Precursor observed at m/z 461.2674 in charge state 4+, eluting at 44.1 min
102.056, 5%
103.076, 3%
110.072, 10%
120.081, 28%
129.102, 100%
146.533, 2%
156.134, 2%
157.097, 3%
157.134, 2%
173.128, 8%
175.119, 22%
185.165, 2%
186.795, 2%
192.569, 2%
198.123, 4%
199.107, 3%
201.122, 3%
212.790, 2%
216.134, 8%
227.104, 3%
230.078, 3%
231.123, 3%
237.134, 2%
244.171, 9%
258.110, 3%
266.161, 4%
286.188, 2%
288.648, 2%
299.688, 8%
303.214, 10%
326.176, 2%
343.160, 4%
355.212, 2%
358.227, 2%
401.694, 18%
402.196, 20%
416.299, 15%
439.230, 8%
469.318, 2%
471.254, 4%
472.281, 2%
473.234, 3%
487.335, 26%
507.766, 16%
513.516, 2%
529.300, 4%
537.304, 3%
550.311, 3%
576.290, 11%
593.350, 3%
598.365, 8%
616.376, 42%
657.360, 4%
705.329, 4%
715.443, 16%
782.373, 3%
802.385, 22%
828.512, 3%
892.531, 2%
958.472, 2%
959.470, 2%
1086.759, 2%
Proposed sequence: not identified

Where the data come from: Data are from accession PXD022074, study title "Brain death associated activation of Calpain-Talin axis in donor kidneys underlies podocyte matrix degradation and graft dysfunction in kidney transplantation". Species sampled: Homo sapiens. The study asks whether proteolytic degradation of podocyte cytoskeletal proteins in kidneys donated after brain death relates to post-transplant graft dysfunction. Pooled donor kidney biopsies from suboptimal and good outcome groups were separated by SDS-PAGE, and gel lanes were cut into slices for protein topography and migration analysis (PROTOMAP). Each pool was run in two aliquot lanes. Recorded for this sample: run type: fraction series; material: kidney cortex biopsy, pooled; fraction: gel slice 17. Proteolysis was carried out with trypsin. What were the spectra measured on? Q Exactive HF.